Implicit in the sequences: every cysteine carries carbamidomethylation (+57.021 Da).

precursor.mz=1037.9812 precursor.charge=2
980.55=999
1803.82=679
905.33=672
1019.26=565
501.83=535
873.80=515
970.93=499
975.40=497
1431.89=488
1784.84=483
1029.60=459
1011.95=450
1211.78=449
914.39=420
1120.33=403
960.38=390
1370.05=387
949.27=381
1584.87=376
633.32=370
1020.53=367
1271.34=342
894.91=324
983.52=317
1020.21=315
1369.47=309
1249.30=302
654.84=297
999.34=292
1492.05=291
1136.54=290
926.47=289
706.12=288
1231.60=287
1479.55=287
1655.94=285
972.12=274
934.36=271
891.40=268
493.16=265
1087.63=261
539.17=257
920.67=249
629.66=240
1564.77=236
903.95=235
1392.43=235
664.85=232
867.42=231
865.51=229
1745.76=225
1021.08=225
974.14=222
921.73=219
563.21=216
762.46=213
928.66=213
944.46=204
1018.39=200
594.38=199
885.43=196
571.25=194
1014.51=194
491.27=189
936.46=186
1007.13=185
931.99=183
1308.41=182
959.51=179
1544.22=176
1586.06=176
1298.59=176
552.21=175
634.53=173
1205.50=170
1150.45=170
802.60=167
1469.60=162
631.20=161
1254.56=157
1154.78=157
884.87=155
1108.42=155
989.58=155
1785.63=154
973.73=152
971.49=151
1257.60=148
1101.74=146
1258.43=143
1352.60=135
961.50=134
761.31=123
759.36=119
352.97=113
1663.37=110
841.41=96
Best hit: DRPAANSESELQASQAEGSK
Match confidence: near certain
Molecular formula: C82H135N27O36
Theoretical neutral mass: 2073.9563 Da
Error: -4.1 ppm
Explained intensity: 22%
Backbone bonds with an ion: 12 of 19
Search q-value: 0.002
Protein: CCHC-type domain-containing protein (AB1Y20_019083, A0AB34JQ20)
Measured neutral mass: 2073.948 Da
Residues the ladder does not order: P3-A5, N6-E8, S14-Q15, G18-K20
Ion assignments:
ion	m/z
y19²⁺	980.55
y18	1803.82
y9	905.33
b17	1784.84
b15	1584.87
b13	1369.47
y7	706.12
b16	1655.94
b5-H2O	493.16
y15	1564.77
b9	928.66
y10	1018.39
y5	491.27
b15 M+1	1586.06
b12	1298.59
b13-NH3	1352.60
y8-H2O	759.36
b8	841.41

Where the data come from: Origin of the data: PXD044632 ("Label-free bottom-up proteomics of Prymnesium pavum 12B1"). Taxon: Prymnesium parvum. Conditions of this sample: strain: 12B1; material: lyophilized cell pellet; extract: tryptic peptides (urea/SDS lysate). Enzymatic digestion was performed using trypsin. Acquisition details: instrument Orbitrap Fusion, fragmentation CID. Expect fragment mass errors of up to 0.5 m/z.